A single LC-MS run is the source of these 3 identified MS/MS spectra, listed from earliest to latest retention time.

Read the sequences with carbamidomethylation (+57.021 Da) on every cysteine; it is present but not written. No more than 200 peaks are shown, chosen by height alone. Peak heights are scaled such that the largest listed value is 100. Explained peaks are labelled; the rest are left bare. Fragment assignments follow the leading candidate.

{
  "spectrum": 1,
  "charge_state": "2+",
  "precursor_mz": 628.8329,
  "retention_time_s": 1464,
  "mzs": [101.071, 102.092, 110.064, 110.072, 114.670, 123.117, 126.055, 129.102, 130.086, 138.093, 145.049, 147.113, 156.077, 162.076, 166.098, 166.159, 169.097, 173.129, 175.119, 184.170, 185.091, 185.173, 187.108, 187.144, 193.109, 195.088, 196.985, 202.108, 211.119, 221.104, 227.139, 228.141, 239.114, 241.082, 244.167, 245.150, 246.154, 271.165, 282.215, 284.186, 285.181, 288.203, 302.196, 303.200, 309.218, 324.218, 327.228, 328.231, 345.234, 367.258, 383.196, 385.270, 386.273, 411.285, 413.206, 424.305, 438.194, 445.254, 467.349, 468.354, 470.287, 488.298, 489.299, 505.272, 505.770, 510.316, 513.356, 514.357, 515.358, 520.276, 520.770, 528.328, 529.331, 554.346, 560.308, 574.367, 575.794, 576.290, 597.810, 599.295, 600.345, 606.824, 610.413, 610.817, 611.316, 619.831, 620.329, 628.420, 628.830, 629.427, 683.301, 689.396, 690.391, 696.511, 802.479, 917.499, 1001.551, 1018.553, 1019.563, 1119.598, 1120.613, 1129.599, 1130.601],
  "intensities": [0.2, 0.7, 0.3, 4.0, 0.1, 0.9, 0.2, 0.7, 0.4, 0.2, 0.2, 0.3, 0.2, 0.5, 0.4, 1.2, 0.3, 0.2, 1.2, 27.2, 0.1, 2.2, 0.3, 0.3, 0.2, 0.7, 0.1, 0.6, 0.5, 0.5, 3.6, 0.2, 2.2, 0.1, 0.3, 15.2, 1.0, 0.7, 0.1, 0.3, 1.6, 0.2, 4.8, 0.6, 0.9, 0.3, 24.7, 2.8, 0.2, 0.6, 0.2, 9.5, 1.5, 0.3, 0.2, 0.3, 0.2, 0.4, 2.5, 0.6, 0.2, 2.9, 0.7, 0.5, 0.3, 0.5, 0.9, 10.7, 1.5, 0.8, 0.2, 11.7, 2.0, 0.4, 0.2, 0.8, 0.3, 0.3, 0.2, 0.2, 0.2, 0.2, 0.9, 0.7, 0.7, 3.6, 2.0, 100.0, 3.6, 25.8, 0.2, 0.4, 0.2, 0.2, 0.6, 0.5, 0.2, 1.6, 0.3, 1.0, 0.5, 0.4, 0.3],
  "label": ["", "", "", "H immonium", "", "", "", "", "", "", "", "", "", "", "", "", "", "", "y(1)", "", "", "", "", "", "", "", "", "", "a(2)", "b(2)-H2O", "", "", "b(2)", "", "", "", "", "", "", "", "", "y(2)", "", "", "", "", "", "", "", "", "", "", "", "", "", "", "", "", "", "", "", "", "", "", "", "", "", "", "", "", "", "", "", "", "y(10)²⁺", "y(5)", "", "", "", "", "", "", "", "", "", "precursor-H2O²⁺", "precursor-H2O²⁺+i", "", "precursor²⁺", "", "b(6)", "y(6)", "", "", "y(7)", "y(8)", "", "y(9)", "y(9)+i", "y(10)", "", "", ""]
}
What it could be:
* HTTDLDASKIR: probable, 90%
Theoretical neutral mass: 1255.6521 Da
Precursor error: -0.6 ppm
Neutral mass: 1255.651 Da

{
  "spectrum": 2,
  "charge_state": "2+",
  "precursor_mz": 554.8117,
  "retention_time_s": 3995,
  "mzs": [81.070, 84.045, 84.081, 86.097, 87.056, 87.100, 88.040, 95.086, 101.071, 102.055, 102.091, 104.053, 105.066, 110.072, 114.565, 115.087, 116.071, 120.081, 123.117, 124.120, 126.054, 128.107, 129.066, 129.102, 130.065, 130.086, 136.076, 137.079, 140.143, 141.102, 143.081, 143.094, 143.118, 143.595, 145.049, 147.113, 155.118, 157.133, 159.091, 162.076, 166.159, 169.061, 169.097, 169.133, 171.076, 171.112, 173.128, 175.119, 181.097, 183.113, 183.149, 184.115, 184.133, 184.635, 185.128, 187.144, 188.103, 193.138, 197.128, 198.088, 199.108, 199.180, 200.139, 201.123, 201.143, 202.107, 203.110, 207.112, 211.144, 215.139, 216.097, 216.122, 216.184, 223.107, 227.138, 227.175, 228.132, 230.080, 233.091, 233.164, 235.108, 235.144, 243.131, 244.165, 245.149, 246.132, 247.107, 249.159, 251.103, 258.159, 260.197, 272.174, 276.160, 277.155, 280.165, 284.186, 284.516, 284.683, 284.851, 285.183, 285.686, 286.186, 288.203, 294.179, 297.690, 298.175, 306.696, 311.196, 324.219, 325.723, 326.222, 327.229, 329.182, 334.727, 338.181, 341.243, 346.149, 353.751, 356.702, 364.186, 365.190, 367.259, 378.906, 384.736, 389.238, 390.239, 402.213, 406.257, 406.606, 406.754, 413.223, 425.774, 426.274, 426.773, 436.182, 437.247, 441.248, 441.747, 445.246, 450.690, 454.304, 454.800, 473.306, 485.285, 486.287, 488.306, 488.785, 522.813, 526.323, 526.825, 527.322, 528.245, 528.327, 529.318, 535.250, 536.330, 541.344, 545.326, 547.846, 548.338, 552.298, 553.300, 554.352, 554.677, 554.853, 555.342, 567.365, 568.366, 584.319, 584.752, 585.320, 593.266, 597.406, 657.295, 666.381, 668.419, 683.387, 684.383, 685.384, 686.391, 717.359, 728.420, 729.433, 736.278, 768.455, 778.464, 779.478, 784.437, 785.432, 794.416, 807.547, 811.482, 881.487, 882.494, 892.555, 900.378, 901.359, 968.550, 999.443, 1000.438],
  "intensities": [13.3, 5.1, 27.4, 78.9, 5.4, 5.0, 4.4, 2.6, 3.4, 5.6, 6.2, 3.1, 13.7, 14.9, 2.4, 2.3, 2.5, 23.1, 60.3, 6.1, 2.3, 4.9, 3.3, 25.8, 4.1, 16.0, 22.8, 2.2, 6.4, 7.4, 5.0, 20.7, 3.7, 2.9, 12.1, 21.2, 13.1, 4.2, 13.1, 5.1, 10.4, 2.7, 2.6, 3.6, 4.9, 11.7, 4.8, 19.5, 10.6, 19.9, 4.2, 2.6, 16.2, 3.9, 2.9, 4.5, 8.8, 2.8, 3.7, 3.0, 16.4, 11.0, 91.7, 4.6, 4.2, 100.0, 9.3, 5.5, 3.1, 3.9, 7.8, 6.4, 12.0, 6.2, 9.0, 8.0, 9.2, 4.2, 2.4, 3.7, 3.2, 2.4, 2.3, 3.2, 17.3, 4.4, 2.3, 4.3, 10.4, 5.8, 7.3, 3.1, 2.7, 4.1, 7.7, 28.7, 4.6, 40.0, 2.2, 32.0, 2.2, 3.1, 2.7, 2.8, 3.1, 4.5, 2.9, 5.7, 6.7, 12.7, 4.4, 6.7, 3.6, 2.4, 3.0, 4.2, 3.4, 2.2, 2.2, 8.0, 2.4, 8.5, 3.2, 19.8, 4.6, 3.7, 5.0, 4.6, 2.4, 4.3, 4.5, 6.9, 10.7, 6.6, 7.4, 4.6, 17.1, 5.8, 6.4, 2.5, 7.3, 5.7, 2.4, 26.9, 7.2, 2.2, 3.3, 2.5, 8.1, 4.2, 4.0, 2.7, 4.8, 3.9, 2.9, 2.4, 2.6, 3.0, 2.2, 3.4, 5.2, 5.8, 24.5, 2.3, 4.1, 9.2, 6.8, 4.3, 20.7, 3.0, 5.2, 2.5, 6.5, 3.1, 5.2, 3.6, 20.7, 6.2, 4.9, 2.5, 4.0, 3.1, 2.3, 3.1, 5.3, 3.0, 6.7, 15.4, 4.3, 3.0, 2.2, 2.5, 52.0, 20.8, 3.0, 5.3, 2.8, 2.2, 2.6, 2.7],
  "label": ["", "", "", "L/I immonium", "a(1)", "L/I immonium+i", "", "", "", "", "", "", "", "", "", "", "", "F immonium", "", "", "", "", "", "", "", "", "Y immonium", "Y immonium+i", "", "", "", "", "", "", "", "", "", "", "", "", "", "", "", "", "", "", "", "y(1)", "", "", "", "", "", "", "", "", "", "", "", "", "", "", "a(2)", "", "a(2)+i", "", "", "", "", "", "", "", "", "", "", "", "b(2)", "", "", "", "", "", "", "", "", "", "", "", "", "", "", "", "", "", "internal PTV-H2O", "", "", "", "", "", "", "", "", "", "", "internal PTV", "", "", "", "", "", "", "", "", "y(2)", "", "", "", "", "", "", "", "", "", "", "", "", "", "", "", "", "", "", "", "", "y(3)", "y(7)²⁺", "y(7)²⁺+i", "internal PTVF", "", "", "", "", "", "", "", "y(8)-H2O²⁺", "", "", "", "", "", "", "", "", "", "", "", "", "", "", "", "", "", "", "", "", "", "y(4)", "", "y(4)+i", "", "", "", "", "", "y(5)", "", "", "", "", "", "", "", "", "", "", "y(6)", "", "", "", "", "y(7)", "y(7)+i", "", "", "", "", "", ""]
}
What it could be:
* NLPTVFVYR: confident, 99%
Theoretical neutral mass: 1107.6077 Da
Precursor error: +1.1 ppm
Neutral mass: 1107.609 Da

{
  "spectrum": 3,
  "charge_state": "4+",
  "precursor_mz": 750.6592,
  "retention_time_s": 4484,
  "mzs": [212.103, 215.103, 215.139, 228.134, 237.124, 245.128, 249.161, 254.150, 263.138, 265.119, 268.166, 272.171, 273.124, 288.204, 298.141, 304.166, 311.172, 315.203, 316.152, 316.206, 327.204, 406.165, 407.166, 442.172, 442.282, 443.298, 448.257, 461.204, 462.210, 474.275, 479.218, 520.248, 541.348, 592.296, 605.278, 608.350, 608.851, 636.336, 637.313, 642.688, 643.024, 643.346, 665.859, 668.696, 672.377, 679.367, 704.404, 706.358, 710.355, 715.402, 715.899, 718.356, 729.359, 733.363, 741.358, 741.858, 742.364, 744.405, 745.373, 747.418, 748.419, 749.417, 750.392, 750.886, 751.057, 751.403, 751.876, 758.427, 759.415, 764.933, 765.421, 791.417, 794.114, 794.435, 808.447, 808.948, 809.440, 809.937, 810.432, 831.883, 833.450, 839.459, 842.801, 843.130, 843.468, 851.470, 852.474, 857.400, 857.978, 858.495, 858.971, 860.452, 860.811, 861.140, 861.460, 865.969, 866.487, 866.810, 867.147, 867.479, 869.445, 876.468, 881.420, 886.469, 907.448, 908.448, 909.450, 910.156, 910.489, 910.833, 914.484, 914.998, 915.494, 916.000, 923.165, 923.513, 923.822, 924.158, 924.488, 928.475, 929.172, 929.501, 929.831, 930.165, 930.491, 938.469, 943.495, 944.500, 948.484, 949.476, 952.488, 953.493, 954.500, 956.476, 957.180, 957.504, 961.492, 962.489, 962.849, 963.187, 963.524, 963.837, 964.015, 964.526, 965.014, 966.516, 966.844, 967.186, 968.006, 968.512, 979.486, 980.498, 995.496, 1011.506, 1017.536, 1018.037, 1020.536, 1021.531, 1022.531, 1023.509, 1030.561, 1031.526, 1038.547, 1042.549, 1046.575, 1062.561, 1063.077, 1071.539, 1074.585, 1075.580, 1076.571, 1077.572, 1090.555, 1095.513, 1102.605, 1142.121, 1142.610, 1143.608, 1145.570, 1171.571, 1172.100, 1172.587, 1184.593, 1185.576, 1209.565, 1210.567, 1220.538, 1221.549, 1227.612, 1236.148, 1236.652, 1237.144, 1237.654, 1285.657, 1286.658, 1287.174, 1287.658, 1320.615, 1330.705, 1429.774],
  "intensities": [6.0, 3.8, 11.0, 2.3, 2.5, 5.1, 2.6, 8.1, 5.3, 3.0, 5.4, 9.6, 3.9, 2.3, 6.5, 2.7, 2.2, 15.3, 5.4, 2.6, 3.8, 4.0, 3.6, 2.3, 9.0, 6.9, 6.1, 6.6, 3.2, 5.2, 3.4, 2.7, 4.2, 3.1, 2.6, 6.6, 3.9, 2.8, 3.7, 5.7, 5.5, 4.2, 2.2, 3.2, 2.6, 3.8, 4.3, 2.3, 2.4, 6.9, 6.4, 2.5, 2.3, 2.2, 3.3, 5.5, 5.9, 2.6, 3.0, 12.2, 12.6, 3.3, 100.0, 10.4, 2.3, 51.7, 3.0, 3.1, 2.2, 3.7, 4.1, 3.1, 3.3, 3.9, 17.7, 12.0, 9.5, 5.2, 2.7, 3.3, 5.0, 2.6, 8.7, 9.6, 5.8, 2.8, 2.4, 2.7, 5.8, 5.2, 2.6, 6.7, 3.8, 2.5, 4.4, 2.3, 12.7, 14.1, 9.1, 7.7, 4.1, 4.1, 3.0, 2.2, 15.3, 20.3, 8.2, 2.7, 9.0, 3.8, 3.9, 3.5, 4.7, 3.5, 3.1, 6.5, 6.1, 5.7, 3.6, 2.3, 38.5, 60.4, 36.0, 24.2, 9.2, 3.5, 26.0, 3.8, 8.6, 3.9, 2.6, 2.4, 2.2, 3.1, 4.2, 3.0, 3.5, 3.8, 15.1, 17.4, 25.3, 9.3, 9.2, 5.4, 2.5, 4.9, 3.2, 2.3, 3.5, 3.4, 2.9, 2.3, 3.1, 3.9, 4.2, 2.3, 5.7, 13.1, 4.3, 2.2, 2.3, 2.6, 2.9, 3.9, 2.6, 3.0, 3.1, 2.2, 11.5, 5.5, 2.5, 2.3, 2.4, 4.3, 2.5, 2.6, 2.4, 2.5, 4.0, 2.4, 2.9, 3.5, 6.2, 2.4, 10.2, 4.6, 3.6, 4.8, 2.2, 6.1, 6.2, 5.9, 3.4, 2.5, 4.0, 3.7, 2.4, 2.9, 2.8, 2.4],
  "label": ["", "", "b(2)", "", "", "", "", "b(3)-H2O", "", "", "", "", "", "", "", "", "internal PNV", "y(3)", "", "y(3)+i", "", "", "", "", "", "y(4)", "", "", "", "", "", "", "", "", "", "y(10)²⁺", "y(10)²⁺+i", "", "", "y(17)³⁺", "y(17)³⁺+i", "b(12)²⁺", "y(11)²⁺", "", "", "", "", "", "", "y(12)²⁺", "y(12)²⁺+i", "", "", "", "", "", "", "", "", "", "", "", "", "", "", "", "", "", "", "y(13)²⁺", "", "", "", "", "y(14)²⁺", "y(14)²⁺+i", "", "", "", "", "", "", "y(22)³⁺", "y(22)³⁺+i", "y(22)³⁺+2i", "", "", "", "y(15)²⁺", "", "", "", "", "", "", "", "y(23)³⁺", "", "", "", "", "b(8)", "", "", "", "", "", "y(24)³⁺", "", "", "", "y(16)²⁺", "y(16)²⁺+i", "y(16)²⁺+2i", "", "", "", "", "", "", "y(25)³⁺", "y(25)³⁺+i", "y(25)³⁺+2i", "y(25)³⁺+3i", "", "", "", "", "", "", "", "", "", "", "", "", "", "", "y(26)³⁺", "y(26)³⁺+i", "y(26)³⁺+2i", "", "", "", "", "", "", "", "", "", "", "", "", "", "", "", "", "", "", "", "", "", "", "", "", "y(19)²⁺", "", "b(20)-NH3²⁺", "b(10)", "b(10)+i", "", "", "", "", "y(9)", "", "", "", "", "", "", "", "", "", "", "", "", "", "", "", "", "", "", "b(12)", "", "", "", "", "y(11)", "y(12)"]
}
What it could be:
* LTGMAFRVPTPNVSVVDLTCRLEKPAK: confident, 99%
Theoretical neutral mass: 2998.6096 Da
Precursor error: -0.6 ppm
Neutral mass: 2998.608 Da

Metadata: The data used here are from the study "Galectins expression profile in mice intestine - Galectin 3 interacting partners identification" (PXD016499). Organism of origin: Mus musculus. Conditions of this sample: strain: C57BL/6; material: jejunum enterocytes. Peptides were produced with trypsin as the protease. Frag. method: HCD.